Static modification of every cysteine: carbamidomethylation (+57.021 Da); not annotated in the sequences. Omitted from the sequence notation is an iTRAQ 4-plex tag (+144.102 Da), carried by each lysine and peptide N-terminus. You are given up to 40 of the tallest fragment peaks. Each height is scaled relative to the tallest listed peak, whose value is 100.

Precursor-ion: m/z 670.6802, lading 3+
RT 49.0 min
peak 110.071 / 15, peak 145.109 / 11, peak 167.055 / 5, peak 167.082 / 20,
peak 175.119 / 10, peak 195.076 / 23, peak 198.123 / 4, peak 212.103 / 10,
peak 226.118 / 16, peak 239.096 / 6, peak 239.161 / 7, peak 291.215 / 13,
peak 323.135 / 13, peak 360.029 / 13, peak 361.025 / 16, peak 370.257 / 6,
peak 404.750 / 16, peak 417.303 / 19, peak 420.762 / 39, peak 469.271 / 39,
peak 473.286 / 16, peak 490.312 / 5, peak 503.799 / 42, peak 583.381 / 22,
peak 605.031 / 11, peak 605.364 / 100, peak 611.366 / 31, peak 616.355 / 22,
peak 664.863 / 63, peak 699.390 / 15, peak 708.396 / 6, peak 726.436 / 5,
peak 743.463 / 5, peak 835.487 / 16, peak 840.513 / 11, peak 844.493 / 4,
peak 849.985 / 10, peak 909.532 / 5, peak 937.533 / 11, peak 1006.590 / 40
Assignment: KPS(+79.97)PQPS(+79.97)PPRQAK, 99%
Elemental formula: C74[13C]9H142N23[15N]3O27P2 | Error: -1.9 ppm | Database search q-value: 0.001 | Protein's organism: Mus musculus | Residues whose order the peaks leave open: P2-S7, P9-R10, Q11-A12
Ion assignments:
mz,ion
145.109,tag ion
291.215,y1
404.750,b5-H3PO4++
417.303,b1
420.762,y6++
473.286,y3-NH3
490.312,y3
503.799,y8-H3PO4++
583.381,b3-H3PO4
616.355,y10-H3PO4++
726.436,y5-NH3
743.463,y5
840.513,y6
909.532,y7-H3PO4
1006.590,y8-H3PO4

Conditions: The sample material stems from Mus musculus. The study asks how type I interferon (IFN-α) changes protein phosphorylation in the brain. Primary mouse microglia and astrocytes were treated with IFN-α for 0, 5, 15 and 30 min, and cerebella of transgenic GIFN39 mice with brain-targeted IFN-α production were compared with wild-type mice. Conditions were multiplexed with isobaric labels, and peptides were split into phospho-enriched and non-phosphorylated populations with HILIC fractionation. Sample details: material: primary astrocytes; extract: singly phosphorylated peptides; fraction: 2. The digesting enzyme was trypsin. Measured on Q Exactive.